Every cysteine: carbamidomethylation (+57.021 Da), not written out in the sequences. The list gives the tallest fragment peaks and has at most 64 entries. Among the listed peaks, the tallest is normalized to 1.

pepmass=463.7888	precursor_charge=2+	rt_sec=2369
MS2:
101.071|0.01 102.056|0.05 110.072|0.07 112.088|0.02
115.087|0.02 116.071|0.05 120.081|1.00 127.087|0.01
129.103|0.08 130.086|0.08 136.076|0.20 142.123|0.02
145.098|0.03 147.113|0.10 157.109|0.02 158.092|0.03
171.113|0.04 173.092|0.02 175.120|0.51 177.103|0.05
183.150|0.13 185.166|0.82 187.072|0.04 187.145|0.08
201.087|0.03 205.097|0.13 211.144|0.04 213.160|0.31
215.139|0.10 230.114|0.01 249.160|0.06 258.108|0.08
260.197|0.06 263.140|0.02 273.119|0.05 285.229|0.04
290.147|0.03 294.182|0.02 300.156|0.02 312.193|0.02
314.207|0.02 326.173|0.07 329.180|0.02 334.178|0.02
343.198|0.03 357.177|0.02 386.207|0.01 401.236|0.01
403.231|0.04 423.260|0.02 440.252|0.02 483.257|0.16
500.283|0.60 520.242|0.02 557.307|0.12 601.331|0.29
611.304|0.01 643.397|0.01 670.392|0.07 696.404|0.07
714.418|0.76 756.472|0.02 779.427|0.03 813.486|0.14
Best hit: IVITPIDR
Confidence in the match: very strong
Modified residues: none | Formula: C42H75N11O12 | Calculated mass: 925.5597 Da | Matched intensity: 61% | Observed mass: 925.563 Da | Order taken from the database: none
Peak annotations:
* 112.088 = R-NH3 immonium
* 157.109 = y1-H2O
* 158.092 = y1-NH3
* 175.120 = y1
* 183.150 = int. PI-CO
* 185.166 = a2
* 187.145 = int. IT-CO
* 211.144 = int. PI
* 213.160 = b2
* 215.139 = int. IT
* 273.119 = y2-NH3
* 290.147 = y2
* 294.182 = int. ITP-H2O
* 312.193 = int. ITP
* 314.207 = int. VIT
* 326.173 = int. PID
* 386.207 = y3-NH3
* 403.231 = y3
* 483.257 = y4-NH3
* 500.283 = y4
* 601.331 = y5
* 696.404 = y6-H2O
* 714.418 = y6
* 813.486 = y7

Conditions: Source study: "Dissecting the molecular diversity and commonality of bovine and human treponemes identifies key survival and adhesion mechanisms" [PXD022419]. Conditions of this sample: material: cell pellet. Proteolytic enzyme: trypsin. Acquisition was done on Q Exactive.